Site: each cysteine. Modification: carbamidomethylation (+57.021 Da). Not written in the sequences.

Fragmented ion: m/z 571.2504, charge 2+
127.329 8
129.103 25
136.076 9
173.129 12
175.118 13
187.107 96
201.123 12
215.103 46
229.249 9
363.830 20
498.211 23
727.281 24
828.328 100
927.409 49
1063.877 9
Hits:
  DVVTNDCYR: secure, 99%
Elemental formula: C46H72N14O18S
Theoretical neutral mass: 1140.4870 Da
Share of listed intensity explained: 84%
Cleavages seen: 5 of 8
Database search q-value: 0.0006
Stretches of unproven order: D1-V2, N5-D6, C7-Y8
Peak annotations:
127.329 8 ?
129.103 25 ?
136.076 9 Imm-Y
173.129 12 internal VT-CO
175.118 13 y1
187.107 96 a2
201.123 12 internal VT
215.103 46 b2
229.249 9 ?
363.830 20 ?
498.211 23 y3
727.281 24 y5
828.328 100 y6
927.409 49 y7
1063.877 9 ?

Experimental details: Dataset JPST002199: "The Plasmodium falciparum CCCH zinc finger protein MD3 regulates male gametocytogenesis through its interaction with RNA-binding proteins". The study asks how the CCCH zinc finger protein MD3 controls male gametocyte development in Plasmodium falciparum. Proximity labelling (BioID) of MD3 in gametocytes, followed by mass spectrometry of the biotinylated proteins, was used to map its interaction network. Peptides were produced with trypsin as the protease. Fragmentation mode: HCD.